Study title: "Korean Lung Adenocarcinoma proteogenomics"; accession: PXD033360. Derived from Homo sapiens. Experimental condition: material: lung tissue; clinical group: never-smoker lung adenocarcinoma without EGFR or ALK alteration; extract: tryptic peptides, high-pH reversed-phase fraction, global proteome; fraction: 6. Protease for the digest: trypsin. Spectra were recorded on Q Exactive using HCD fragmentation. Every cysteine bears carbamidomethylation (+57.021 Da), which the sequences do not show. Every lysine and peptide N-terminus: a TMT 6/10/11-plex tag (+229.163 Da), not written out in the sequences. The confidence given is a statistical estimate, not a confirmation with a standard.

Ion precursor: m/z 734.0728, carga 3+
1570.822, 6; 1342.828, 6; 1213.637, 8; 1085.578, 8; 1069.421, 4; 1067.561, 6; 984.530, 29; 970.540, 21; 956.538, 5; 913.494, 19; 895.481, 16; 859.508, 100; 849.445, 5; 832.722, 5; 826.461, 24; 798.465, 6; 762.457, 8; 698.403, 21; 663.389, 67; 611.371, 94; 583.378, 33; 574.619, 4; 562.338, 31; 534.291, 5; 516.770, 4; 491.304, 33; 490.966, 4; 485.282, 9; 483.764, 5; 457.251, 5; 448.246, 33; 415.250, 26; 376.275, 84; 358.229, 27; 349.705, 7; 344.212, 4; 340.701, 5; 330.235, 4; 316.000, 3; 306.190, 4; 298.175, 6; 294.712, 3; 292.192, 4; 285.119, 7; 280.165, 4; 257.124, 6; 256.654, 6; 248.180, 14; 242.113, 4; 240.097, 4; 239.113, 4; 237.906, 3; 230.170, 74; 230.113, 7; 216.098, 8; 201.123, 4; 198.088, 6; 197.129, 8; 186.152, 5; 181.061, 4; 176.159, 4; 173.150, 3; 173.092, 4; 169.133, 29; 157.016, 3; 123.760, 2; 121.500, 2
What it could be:
1. QGPVSQSATQQPVTADK, probability 0.99
PTMs: only the fixed ones
Monoisotopic mass: 2199.1901 Da
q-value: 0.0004
Organism: Homo sapiens
Assigned peaks: 169.133 [int PV-28], 173.092 [int AT], 197.129 [int PV], 198.088 [int SQ-18], 201.123 [int VT], 216.098 [int SQ], 230.113 [int TQ], 230.170 [whole tag], 257.124 [int QQ], 280.165 [int PVT-18], 298.175 [int PVT], 330.235 [a1], 358.229 [b1], 376.275 [y1], 415.250 [b2], 485.282 [y7-18^2], 491.304 [y2], 562.338 [y3], 583.378 [a4], 611.371 [b4], 663.389 [y4], 698.403 [b5], 762.457 [y5], 798.465 [a6], 826.461 [b6], 859.508 [y6], 895.481 [b7-18], 913.494 [b7], 956.538 [a8], 970.540 [y7-17], 984.530 [b8], 1067.561 [b9-18], 1085.578 [b9], 1213.637 [b10]